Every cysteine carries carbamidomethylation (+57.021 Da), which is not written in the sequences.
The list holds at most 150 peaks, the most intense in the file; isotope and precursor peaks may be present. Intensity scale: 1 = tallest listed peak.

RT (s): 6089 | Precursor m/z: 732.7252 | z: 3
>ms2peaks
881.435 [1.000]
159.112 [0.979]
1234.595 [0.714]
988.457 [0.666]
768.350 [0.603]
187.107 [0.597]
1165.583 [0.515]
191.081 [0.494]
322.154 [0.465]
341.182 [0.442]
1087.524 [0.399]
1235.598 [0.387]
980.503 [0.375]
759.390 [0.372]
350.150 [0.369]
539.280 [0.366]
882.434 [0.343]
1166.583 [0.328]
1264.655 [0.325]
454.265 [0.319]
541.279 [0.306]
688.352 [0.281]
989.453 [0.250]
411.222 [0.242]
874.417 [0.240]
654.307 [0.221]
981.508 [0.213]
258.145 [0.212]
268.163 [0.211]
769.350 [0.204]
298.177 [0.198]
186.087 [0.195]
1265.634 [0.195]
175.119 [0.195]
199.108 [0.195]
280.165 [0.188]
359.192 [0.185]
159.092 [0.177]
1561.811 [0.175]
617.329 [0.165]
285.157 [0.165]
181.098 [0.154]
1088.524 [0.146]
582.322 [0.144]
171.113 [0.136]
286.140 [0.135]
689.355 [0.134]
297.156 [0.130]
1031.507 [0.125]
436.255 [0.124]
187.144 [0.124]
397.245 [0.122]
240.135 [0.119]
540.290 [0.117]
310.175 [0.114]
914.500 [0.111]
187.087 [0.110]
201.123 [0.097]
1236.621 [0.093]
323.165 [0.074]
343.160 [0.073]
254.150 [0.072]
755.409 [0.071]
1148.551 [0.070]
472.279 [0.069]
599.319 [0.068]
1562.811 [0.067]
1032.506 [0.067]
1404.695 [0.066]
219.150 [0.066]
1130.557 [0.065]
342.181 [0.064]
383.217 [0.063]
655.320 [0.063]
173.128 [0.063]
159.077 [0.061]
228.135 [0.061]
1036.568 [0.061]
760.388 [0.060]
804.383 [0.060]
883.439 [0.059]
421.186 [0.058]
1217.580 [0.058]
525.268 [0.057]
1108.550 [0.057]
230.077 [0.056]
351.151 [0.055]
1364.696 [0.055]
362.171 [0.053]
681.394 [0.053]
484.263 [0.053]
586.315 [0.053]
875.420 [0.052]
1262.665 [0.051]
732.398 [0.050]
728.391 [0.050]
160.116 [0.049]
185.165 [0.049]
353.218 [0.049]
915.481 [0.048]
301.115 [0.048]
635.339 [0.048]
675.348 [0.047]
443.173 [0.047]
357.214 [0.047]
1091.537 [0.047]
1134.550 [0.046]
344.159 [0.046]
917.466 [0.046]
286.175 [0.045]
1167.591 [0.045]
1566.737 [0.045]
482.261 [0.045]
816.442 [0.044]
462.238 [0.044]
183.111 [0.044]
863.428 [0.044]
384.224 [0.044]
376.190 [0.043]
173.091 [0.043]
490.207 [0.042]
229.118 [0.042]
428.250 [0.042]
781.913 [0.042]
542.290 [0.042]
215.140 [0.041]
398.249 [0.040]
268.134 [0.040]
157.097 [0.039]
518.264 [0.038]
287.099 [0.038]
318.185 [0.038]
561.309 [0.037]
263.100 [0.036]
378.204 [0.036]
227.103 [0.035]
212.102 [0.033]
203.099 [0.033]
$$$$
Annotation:
310.18: y2
411.22: y3
482.26: y4
539.28: y5
654.31: y6
768.35: y7
881.44: y8
980.50: y9
1165.58: y11
1264.66: y12
1561.81: y15
187.11: b2
258.15: b3
359.19: b4
472.28: b5
635.34: b6
863.43: y8-H2O
1091.54: y10-NH3
1148.55: y11-NH3
240.14: b3-H2O
341.18: b4-H2O
454.27: b5-H2O
617.33: b6-H2O
914.50: b9-H2O
159.11: a2
157.10: internal VG
171.11: internal VA
173.09: internal AT
173.13: internal TV-CO
181.10: internal PT-H2O
183.11: internal TV-H2O
186.09: internal GQ
187.14: internal TI-CO
199.11: internal PT
201.12: internal TV
215.14: internal TI
228.14: internal QV
230.08: internal ND
268.16: internal ATI-H2O
280.17: internal PTV-H2O
285.16: internal VGQ
286.18: internal ATI
287.10: internal NDG
298.18: internal PTV
343.16: internal LND
344.16: internal YPT-H2O
357.21: internal TVVG
362.17: internal YPT
378.20: internal TIY
384.22: internal VVGQ
397.25: internal PTVV
582.32: internal PTVVGQ
160.12: a2 iso1
398.25: internal PTVV iso1
769.35: y7 iso1
882.43: y8 iso1
883.44: y8 iso2
981.51: y9 iso1
1166.58: y11 iso1
1167.59: y11 iso2
1562.81: y15 iso1
Leading candidate: SVATIYPTVVGQVLNDGATYK
Conf.: very high
Also possible: none in contention
Mods: none; Elemental formula: C99H158N24O32; Theoretical neutral mass: 2195.1474 Da; Mass error: +2.9 ppm; Cleavages seen: 15 of 20; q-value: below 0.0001; Measured neutral mass: 2195.154 Da; Order taken from the database: S1-V2, P7-V9, G11-Q12, Y20-K21
Likely co-fragmented peptide: YWASLGDGIFVNDAFGTAHR (3+, m/z 733.02): y1 175.12, b2 350.15, y3 383.22, b3 421.19, y4 484.26, y5 541.28, y6 688.35, y7 759.39, y8 874.42, y9 988.46, y10 1087.52, y11 1234.60, y13 1404.70

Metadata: Sample source (organism): Streptococcus mutans serotype C. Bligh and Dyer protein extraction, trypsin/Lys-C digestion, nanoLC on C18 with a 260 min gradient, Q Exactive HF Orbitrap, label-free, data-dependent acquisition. Sample conditions: material: cytoplasmic membrane; medium: Terleckyj defined medium; genotype: srtA deletion. Digestion was done with trypsin. Spectra from Q Exactive HF.